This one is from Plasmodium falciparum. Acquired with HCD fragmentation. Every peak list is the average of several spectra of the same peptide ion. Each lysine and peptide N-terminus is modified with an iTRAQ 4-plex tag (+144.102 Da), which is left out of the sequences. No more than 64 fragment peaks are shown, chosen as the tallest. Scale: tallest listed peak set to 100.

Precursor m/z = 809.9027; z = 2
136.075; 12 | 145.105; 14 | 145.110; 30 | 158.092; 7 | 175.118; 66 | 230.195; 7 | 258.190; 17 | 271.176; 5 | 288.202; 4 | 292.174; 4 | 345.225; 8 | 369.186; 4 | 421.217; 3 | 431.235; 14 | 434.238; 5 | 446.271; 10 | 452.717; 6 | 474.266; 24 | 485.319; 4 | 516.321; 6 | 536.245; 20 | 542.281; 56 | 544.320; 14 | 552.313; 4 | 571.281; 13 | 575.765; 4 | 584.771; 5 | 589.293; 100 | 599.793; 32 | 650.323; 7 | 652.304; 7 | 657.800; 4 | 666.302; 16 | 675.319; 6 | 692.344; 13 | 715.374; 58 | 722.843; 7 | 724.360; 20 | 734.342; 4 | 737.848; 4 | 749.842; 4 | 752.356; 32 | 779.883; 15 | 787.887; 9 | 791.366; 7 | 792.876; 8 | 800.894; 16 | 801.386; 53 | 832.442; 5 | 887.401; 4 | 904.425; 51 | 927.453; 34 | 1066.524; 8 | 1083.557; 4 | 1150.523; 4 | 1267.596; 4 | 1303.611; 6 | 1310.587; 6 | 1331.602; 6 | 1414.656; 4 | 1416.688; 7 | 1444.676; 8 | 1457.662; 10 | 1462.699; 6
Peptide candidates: {"FEDRPDYTYLR": "secure"}
Mods: only the fixed ones
Monoisotopic mass: 1617.7909 Da
Share of listed intensity explained: 60%
Bond coverage: 9 of 10
Stretches of unproven order: P5-D6
Fragment ions:
m/z 136.075: imm Y
m/z 145.110: whole tag
m/z 158.092: y1-NH3
m/z 175.118: y1
m/z 271.176: y2-NH3
m/z 288.202: y2
m/z 292.174: b1
m/z 369.186: int. DRP
m/z 421.217: b2
m/z 434.238: y3-NH3
m/z 452.717: b6++
m/z 536.245: b3
m/z 542.281: y8++
m/z 552.313: y4
m/z 575.765: b8-H2O++
m/z 584.771: b8++
m/z 599.793: y9++
m/z 666.302: b9++
m/z 675.319: b4-NH3
m/z 692.344: b4
m/z 715.374: y5
m/z 722.843: b10++
m/z 800.894: precursor-H2O++
m/z 801.386: precursor-NH3++
m/z 887.401: b6-NH3
m/z 904.425: b6
m/z 927.453: y7
m/z 1066.524: y8-NH3
m/z 1083.557: y8
m/z 1150.523: b8-H2O
m/z 1303.611: a9
m/z 1310.587: y10-NH3
m/z 1331.602: b9
m/z 1416.688: a10
m/z 1444.676: b10